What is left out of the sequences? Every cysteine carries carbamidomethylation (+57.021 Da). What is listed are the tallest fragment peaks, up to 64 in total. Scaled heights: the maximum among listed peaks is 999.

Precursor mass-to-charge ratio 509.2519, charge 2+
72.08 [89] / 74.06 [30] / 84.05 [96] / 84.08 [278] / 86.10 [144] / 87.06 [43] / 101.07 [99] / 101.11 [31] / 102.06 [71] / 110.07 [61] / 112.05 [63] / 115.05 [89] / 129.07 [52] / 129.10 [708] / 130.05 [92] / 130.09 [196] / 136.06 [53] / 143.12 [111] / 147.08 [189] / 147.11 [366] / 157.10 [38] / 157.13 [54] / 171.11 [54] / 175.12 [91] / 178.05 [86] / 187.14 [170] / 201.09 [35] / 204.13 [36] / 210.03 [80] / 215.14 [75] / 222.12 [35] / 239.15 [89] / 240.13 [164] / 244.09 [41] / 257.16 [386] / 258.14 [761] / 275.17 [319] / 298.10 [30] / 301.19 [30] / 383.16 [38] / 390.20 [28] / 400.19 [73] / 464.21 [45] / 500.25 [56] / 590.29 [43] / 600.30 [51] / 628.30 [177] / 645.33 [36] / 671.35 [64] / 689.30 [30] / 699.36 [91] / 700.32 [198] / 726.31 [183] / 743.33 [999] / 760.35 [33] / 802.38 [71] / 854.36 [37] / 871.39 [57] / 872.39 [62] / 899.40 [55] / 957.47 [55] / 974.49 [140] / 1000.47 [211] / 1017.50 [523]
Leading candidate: (carb)-AERVEDQK 0.85
PTMs: carbamylation on the N-terminus
Calculated mass: 1016.4887 Da
From protein: Large ribosomal subunit protein eL6A (RPL6A, Q02326)
Position in protein: 132-139
Fragment ions: y1 at 147.11, y2 at 275.17, y3 at 390.20, b1 at 115.05, b2 at 244.09, b3 at 400.19, b5 at 628.30, b6 at 743.33, b7 at 871.39, y1-H2O at 129.10, y1-NH3 at 130.09, y2-H2O at 257.16, y2-NH3 at 258.14, y5-H2O at 600.30, b6-NH3 at 726.31, b7-NH3 at 854.36, a1 at 87.06, prec-H2O²⁺ at 500.25, prec at 1017.50, Imm-V at 72.08, Imm-E-H2O at 84.05, Imm-K-NH3 at 84.08, Imm-Q at 101.07, Imm-K at 101.11, Imm-E at 102.06

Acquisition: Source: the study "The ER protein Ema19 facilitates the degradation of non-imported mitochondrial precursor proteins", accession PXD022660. The study covers Chlamydomonas reinhardtii and Saccharomyces cerevisiae. Conditions of this sample: material: cell lysate; medium: full medium with 2% glucose; extract: GFP-Trap co-immunoprecipitation, on-bead tryptic digest. Digestion of the proteins employed trypsin. MS instrument: Q Exactive HF. Fragments with a clear isotope pattern were recalculated as singly charged ions.